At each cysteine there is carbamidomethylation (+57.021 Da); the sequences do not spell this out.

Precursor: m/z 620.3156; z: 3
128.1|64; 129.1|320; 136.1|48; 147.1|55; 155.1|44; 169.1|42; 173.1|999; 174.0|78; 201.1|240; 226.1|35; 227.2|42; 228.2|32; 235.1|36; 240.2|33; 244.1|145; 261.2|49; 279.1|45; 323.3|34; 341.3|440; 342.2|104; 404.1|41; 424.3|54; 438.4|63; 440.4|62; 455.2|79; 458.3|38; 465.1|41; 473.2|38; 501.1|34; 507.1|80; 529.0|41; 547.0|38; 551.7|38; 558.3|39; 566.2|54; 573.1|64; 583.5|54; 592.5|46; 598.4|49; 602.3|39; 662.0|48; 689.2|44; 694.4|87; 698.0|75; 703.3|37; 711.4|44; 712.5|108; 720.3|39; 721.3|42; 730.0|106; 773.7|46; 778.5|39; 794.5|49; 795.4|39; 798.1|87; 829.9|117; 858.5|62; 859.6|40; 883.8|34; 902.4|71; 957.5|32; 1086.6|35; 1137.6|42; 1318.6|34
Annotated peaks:
  129.1 y1-H2O+
  147.1 y1+
  173.1 a2+
  201.1 b2+
  226.1 y2-H2O+
  244.1 y2+
  341.3 y3+
  455.2 y4+
  583.5 y5+
  711.4 y6+
  730.0 y12++
  829.9 y14++
  858.5 y7+
  859.6 y7+ isotope
  902.4 b8+
  957.5 y8+
  1086.6 y9+
Assignment: TVTVKEDQ[Deamidated]VM[Oxidation]QQNPPK 95%
Modifications: deamidation on Q8 and oxidation on M10; Chemical formula: C78H131N21O29S; Precursor error: +5.8 ppm; Backbone bonds with an ion: 11 of 15; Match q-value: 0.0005; Observed mass: 1857.925 Da; Residues the ladder does not order: T1-V2, T3-V4, K5-D7

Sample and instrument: The sample derives from Homo sapiens. Experimental condition: material: endomyocardial biopsy, amyloid-rich microdissected area; clinical group: cardiac amyloidosis; extract: S-Trap tryptic digest. The protease used was trypsin. MS/MS on Orbitrap Fusion, fragmentation by HCD. Fragment m/z values are accurate only to about 0.5.